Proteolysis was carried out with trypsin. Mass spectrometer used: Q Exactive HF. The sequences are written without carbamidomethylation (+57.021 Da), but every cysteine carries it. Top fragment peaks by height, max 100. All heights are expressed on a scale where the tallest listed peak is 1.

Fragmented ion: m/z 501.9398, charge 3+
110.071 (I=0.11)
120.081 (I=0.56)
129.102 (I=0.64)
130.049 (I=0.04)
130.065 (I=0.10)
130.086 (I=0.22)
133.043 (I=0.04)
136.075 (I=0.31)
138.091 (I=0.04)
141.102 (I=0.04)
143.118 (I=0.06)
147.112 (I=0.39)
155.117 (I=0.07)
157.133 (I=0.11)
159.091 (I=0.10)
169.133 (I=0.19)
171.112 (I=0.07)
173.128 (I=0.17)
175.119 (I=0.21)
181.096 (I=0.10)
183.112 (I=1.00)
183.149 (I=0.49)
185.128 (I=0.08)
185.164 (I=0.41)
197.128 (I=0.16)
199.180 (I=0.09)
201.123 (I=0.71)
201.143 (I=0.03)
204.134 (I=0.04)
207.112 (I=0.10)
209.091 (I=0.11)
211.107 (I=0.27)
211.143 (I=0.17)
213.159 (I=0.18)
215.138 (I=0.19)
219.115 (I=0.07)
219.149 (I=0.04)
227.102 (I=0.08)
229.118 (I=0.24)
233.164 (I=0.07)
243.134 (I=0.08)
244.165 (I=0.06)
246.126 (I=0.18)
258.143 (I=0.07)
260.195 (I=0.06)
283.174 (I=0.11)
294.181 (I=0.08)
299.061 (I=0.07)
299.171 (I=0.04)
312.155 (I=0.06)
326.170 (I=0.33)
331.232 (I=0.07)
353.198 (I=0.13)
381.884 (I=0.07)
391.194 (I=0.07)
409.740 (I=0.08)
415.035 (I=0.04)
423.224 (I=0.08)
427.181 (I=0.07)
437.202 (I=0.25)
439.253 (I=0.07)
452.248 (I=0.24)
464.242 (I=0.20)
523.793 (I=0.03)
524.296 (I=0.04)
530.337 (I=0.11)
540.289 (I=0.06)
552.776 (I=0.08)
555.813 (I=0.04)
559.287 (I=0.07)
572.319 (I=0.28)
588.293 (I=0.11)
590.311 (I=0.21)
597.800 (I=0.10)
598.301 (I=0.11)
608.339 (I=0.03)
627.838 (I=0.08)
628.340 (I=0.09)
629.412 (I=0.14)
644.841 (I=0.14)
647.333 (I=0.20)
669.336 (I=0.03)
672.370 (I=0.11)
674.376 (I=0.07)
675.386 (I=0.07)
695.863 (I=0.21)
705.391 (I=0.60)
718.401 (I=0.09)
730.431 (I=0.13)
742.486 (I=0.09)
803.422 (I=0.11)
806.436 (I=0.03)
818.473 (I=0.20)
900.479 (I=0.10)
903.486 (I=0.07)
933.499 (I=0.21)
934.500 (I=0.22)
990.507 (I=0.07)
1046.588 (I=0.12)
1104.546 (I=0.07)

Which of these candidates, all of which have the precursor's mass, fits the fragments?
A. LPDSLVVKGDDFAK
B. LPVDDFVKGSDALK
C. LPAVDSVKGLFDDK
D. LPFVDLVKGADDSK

B (LPVDDFVKGSDALK). Matched b and y ions by option: 6 for A, 10 for B, 4 for C and 4 for D.

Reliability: almost certain, 99%
Interpreted peaks: 120.081 = immonium F | 129.102 = y(1)-H2O | 130.086 = y(1)-NH3 | 147.112 = y(1) | 183.149 = a(2) | 211.143 = b(2) | 258.143 = y(5)-H2O^2 | 260.195 = y(2) | 331.232 = y(3) | 464.242 = y(13)^3 | 540.289 = y(10)^2 | 590.311 = y(6) | 597.800 = y(11)^2 | 598.301 = y(11)^2 13C | 647.333 = y(12)^2 | 695.863 = y(13)^2 | 718.401 = y(7)